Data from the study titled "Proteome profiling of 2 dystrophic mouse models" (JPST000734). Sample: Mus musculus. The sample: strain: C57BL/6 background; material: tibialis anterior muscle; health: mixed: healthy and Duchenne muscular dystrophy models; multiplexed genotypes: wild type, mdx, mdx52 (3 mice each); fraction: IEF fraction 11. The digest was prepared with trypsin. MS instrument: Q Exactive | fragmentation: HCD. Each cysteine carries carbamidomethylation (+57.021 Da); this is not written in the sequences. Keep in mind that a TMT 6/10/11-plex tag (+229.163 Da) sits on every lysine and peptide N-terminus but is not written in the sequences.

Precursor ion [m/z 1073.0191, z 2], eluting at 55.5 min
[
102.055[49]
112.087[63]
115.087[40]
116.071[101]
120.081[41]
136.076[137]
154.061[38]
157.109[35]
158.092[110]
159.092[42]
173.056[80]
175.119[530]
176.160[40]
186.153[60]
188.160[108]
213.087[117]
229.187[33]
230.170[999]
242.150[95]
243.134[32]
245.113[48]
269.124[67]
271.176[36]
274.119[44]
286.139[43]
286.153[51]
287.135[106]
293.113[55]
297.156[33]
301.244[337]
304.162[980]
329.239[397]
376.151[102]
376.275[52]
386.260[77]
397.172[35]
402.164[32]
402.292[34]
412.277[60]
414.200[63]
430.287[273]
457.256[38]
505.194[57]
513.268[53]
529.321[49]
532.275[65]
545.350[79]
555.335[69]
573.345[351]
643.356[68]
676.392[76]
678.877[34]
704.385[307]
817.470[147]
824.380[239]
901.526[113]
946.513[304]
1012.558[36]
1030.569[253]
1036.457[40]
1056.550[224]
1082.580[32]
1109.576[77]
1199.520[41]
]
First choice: VTE[+14.0157]MLEYPDYELDER (0.90)
Mods: methylation on E3; Theoretical neutral mass: 2144.0186 Da; Intensity explained: 76%; Backbone bonds with an ion: 11 of 14; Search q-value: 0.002; Taxon: Mus musculus; Precursor neutral mass: 2144.024 Da; Order not fixed by the main ion series: P8-D9, Y10-E11, L12-D13
Peak labels:
[
102.055[49] imm. E
112.087[63] imm. R-NH3
115.087[40] none
116.071[101] none
120.081[41] none
136.076[137] imm. Y
154.061[38] none
157.109[35] y1-H2O
158.092[110] y1-NH3
159.092[42] none
173.056[80] none
175.119[530] y1
176.160[40] none
186.153[60] none
188.160[108] none
213.087[117] PD internal
229.187[33] none
230.170[999] tag ion
242.150[95] none
243.134[32] LE internal
245.113[48] TE[+14.0157] internal
269.124[67] none
271.176[36] none
274.119[44] none
286.139[43] none
286.153[51] y2-H2O
287.135[106] y2-NH3
293.113[55] EY internal
297.156[33] none
301.244[337] a1
304.162[980] y2
329.239[397] b1
376.151[102] TE[+14.0157]M internal
376.275[52] none
386.260[77] none
397.172[35] none
402.164[32] y3-NH3
402.292[34] a2
412.277[60] b2-H2O
414.200[63] none
430.287[273] b2
457.256[38] none
505.194[57] EYPD internal
513.268[53] none
529.321[49] none
532.275[65] y4
545.350[79] a3
555.335[69] b3-H2O
573.345[351] b3
643.356[68] none
676.392[76] a4
678.877[34] none
704.385[307] b4
817.470[147] b5
824.380[239] y6
901.526[113] none
946.513[304] b6
1012.558[36] none
1030.569[253] none
1036.457[40] y8
1056.550[224] none
1082.580[32] none
1109.576[77] b7
1199.520[41] y9
]